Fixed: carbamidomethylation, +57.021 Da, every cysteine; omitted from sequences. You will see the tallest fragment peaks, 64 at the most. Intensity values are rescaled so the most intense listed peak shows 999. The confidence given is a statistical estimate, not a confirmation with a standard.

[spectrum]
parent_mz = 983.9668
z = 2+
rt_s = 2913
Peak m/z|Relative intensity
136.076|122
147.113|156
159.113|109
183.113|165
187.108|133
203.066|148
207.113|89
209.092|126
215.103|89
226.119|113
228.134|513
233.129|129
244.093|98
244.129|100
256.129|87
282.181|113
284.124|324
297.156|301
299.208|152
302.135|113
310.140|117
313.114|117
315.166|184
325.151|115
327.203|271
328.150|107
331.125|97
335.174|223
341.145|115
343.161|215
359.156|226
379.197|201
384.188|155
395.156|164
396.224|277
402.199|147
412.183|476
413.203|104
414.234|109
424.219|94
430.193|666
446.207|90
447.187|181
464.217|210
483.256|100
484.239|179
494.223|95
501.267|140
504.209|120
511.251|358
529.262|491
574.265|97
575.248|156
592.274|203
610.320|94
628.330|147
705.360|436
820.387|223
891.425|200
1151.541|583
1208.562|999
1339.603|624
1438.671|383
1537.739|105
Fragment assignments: {"y1": 147.113, "y3": 335.174, "y4": 464.217, "y5": 592.274, "y6": 705.360, "y7": 820.387, "y8": 891.425, "y10": 1151.541, "y11": 1208.562, "y12": 1339.603, "y13": 1438.671, "y14": 1537.739, "b2": 203.066, "b3": 302.135, "b4": 359.156, "b5": 430.193, "b6": 529.262, "b7": 628.330, "y4-H2O": 446.207, "y4-NH3": 447.187, "y5-H2O": 574.265, "y5-NH3": 575.248, "b3-H2O": 284.124, "b4-H2O": 341.145, "b5-H2O": 412.183, "b6-H2O": 511.251, "b7-H2O": 610.320, "a5": 402.199, "a6": 501.267, "SV-CO internal": 159.113, "SV internal": 187.108, "SVG-H2O internal": 226.119, "VGA internal": 228.134, "SVG internal": 244.129, "SVGA internal": 315.166, "VGAV internal": 327.203, "Imm-Y": 136.076}
Candidate: DSVGAVVMGPYADLQEGMK
ID confidence: confident
Runners-up: none
Modified residues: none; Chemical formula: C84H135N21O29S2; Intensity explained: 73%; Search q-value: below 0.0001; Source protein: ATP synthase subunit alpha (atpA, B6EHT9); Protein's organism: Aliivibrio salmonicida; Observed mass: 1965.919 Da; Residues the ladder does not order: D1-S2, P10-Y11, G17-M18

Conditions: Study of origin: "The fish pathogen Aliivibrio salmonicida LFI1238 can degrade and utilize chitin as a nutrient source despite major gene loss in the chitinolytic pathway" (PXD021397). The sample was obtained from Aliivibrio salmonicida LFI1238. The sample: strain: LFI1238; medium: minimal medium with 1% beta-chitin as sole carbon source; time: mid-exponential phase. The protease here was trypsin. The instrument in this experiment was Q Exactive; ions were fragmented by HCD.